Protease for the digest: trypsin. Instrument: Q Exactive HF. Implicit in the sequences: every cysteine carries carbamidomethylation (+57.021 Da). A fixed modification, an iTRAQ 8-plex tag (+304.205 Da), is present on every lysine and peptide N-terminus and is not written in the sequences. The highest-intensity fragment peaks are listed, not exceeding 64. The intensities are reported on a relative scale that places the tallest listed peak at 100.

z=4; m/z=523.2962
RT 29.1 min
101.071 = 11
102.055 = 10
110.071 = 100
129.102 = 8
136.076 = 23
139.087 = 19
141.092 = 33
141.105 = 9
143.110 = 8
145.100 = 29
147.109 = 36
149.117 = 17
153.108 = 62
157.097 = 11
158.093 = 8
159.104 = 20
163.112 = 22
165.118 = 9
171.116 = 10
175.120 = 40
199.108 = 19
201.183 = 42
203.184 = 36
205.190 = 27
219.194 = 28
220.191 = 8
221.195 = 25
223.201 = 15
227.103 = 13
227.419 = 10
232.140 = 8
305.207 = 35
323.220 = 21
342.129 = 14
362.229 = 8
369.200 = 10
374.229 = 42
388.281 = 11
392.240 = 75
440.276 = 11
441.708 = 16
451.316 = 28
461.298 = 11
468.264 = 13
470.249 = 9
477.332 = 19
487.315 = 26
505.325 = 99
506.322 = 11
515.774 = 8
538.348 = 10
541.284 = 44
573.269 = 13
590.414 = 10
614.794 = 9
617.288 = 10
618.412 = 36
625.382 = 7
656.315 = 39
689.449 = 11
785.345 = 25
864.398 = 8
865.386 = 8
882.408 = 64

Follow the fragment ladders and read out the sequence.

A precursor at m/z 523.2962 with charge 4+ means a neutral mass of 2089.156 Da.

With water plus a proton (19.018) as the starting point, the y ladder from the C-terminus reads:
y1 175.120: +156.102 = R
y2 232.140: +57.020 = G
y3 369.200: +137.060 = H
y4 470.249: +101.049 = T
y5 541.284: +71.035 = A
y6 656.315: +115.031 = D
y7 785.345: +129.030 = E
y8 882.408: +97.063 = P
Taking the last y ion from MH+ leaves 1207.75 = an unread stretch

b ladder, starting at 1.007 for a proton, read from the N-terminus:
b1 392.240: +391.233 = S with the terminal +304.21
b2 505.325: +113.085 = L/I
b3 618.412: +113.087 = L/I
b4 689.449: +71.037 = A

Across the two ladders, b 689.449 to the complement of y 882.408: 519.31 = a gap consistent with K(+304.21) + S

What the steps support is SLLA(519.31 Da)PEDATHGR; they leave the rest open. L stands for leucine or isoleucine, which have the same mass.

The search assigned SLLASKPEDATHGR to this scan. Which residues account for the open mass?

519.31: SK[iTRAQ8plex], 519.332 by calculation
Calculated mass 2089.174 Da; observed 2089.156 Da.

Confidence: 99%
Fragment assignments:
* 175.120 = y1 +R
* 232.140 = y2 +G
* 369.200 = y3 +H
* 470.249 = y4 +T
* 541.284 = y5 +A
* 656.315 = y6 +D
* 785.345 = y7 +E
* 882.408 = y8 +P
* 441.708 = y8 2+
* 392.240 = b1 +S
* 505.325 = b2 +L
* 618.412 = b3 +L
* 689.449 = b4 +A
* 158.093 = y1-NH3
* 864.398 = y8-H2O
* 865.386 = y8-NH3
* 487.315 = b2-H2O
* 477.332 = a2
* 590.414 = a3
* 199.108 = internal PE-CO
* 227.103 = internal PE
* 342.129 = internal PED
* 102.055 = immonium E
* 110.071 = immonium H